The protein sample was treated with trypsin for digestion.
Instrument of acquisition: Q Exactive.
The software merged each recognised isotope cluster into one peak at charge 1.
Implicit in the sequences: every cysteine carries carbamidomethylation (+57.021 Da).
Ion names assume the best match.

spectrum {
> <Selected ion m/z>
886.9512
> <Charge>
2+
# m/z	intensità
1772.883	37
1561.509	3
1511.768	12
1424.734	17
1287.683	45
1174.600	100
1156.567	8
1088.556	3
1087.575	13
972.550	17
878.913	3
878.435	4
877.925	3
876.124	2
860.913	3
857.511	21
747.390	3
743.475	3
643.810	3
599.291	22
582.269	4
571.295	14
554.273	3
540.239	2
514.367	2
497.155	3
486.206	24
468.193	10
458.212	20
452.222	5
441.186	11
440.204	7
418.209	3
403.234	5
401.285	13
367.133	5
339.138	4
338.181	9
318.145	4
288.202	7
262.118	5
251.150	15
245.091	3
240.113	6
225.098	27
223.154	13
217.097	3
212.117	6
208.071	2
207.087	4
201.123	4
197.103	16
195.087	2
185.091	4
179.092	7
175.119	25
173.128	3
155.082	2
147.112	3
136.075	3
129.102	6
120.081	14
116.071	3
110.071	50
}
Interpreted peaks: 175.119 [y1 +R] | 288.202 [y2 +I] | 401.285 [y3 +I] | 514.367 [y4 +I] | 743.475 [y6 +TQ] | 857.511 [y7 +N] | 972.550 [y8 +D] | 1087.575 [y9 +D] | 1174.600 [y10 +S] | 1287.683 [y11 +L] | 1424.734 [y12 +H] | 1511.768 [y13 +S] | 262.118 [b2 +FN] | 486.206 [b4 +SH] | 599.291 [b5 +L] | 747.390 [y13-H2O^2+] | 245.091 [b2-NH3] | 468.193 [b4-H2O] | 582.269 [b5-NH3] | 458.212 [a4] | 571.295 [a5] | 878.435 [prec-NH3^2+] | 1772.883 [prec] | 173.128 [LS-CO internal] | 197.103 [SH-CO internal] | 201.123 [LS internal] | 207.087 [SH-H2O internal] | 223.154 [HL-CO internal] | 225.098 [SH internal] | 251.150 [HL internal] | 338.181 [SHL internal] | 339.138 [NSH internal] | 452.222 [NSHL internal] | 110.071 [Imm-H] | 120.081 [Imm-F]
First choice: FNSHLSDDNTQIIIR 0.99
Modified residues: none | Explained intensity: 83% | Cleavages seen: 12 of 14 | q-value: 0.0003 | Measured neutral mass: 1771.888 Da | Order not shown by the fragments: F1-N2, T10-Q11